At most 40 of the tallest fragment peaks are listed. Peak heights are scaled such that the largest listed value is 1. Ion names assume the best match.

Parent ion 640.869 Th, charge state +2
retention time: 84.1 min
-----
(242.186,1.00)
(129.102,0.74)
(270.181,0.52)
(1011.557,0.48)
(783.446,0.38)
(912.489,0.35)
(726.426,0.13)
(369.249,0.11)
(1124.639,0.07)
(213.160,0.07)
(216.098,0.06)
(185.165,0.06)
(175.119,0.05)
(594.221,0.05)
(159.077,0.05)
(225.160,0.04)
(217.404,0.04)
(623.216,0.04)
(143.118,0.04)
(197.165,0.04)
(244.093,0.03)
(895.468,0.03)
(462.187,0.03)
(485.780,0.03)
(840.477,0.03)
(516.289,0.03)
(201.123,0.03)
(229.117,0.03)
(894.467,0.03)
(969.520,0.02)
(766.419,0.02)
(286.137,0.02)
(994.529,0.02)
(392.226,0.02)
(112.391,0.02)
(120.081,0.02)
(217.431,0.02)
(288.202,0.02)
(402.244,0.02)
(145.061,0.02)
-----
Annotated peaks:
* 242.186 = a2+
* 129.102 = a1+
* 270.181 = b2+
* 1011.557 = y9+
* 783.446 = y7+
* 912.489 = y8+
* 726.426 = y6+
* 369.249 = b3+
* 1124.639 = y10+
* 213.160 = int(LV)
* 185.165 = int(LV-CO)
* 175.119 = y1+
* 895.468 = y8-NH3+
* 516.289 = y4+
* 201.123 = int(VE-CO)
* 229.117 = int(VE)
* 766.419 = y7-NH3+
* 286.137 = int(VEG)
* 994.529 = y9-NH3+
* 392.226 = y7++
* 288.202 = y2+
* 402.244 = y3+
Likeliest peptide: [Carbamidomethyl]-VLVEGPLNNLR [moderate, 80%]; another sequence or form [very low, 20%]

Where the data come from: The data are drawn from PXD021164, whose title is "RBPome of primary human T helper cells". Species: Homo sapiens. The sample: material: CD4+ T helper cells (TH0 culture); treatment: UV crosslinking; extract: oligo-dT RNA interactome capture eluate, RNase treated. Proteolysis was carried out with trypsin. Fragmentation was carried out by HCD, with Q Exactive HF as the instrument.